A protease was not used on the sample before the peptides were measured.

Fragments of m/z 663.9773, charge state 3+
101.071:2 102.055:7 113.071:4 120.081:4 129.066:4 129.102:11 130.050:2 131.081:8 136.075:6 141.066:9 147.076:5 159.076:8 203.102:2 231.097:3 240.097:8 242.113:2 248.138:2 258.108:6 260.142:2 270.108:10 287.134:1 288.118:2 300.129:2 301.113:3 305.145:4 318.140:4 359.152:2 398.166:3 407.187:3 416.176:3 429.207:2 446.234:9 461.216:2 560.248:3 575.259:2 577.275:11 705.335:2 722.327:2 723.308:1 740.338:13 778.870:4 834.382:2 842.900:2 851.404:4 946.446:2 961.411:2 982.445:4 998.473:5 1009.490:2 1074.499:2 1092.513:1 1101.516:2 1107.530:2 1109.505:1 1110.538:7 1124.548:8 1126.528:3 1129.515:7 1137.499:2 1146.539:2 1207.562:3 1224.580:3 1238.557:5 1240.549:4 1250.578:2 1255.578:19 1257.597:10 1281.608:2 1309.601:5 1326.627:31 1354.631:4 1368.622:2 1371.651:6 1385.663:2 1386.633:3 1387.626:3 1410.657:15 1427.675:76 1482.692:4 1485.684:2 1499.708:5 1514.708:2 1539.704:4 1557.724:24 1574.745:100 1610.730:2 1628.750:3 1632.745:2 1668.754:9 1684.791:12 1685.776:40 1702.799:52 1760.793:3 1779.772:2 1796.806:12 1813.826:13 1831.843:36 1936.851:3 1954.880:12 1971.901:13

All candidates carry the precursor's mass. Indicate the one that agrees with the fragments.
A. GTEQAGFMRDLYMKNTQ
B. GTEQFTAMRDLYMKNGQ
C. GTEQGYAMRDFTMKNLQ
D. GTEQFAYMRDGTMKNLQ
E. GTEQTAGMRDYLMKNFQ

The answer is B. Compare the matched b and y ions: 8 for A, 17 for B, 7 for C, 8 for D and 7 for E.

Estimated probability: 99%
Fragment matches: 147.076 (y1+) | 318.140 (y3+) | 446.234 (y4+) | 577.275 (y5+) | 740.338 (y6+) | 1124.548 (y9+) | 1255.578 (y10+) | 1326.627 (y11+) | 1427.675 (y12+) | 1574.745 (y13+) | 1702.799 (y14+) | 1831.843 (y15+) | 159.076 (b2+) | 288.118 (b3+) | 416.176 (b4+) | 1137.499 (b10+) | 1250.578 (b11+) | 129.066 (y1-H2O+) | 130.050 (y1-NH3+) | 300.129 (y3-H2O+) | 301.113 (y3-NH3+) | 429.207 (y4-NH3+) | 560.248 (y5-NH3+) | 723.308 (y6-NH3+) | 1107.530 (y9-NH3+) | 1238.557 (y10-NH3+) | 1309.601 (y11-NH3+) | 1410.657 (y12-NH3+) | 705.335 (y12-H2O++) | 1557.724 (y13-NH3+) | 778.870 (y13-H2O++) | 1684.791 (y14-H2O+) | 1685.776 (y14-NH3+) | 842.900 (y14-H2O++) | 1813.826 (y15-H2O+) | 141.066 (b2-H2O+) | 270.108 (b3-H2O+) | 398.166 (b4-H2O+) | 131.081 (a2+) | 1109.505 (a10+) | 203.102 (int TE-CO) | 231.097 (int TE) | 240.097 (int EQ-H2O) | 258.108 (int EQ) | 260.142 (int MK) | 101.071 (Q immonium) | 102.055 (E immonium) | 120.081 (F immonium) | 136.075 (Y immonium)